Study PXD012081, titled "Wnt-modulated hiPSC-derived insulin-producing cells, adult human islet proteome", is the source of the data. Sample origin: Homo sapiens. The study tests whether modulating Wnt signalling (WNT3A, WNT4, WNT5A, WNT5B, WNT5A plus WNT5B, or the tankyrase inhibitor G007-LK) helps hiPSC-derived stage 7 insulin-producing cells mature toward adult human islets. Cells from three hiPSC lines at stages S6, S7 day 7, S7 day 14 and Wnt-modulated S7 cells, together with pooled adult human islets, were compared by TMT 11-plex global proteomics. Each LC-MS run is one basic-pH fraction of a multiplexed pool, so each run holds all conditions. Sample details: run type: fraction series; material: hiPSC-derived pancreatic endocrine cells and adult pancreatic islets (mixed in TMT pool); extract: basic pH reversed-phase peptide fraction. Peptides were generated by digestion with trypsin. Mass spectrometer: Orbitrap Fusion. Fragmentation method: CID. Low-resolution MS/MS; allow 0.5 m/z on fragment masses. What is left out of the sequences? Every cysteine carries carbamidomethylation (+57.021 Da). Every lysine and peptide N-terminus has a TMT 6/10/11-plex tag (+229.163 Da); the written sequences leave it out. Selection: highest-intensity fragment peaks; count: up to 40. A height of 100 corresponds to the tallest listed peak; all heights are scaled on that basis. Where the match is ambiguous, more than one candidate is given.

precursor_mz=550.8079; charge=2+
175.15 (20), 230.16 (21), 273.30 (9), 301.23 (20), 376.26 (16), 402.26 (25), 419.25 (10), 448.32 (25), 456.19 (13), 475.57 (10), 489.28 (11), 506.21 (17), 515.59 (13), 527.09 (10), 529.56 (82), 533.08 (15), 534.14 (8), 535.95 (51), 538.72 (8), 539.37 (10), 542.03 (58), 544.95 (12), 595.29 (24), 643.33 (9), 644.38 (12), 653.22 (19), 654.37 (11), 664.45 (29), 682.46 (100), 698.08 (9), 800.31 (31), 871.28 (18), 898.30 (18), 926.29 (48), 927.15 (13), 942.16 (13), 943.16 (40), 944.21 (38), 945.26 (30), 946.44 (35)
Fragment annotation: y1 +R = 175.15, y3 +PF = 419.25, y4 +S = 506.21, y5 +F = 653.22, y6 +F = 800.31, b1 +A = 301.23, b2 +F = 448.32, b3 +F = 595.29, b4 +S = 682.46, b6 +PF = 926.29, y3-NH3 = 402.26, y4-NH3 = 489.28, b4-H2O = 664.45, a1 = 273.30, precursor-H2O²⁺ = 542.03, y5 isotope = 654.37, b6 isotope = 927.15
Candidate: AFFSPFR - very strong
PTMs: only the fixed ones
Molecular formula: C52[13C]4H78N11[15N]O11
Calculated monoisotopic mass: 1099.6018 Da
Share of listed intensity explained: 49%
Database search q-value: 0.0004
Protein match: Peroxidasin homolog (PXDN, Q92626)
Residues: 1101-1107
Species: Homo sapiens
Observed mass: 1099.601 Da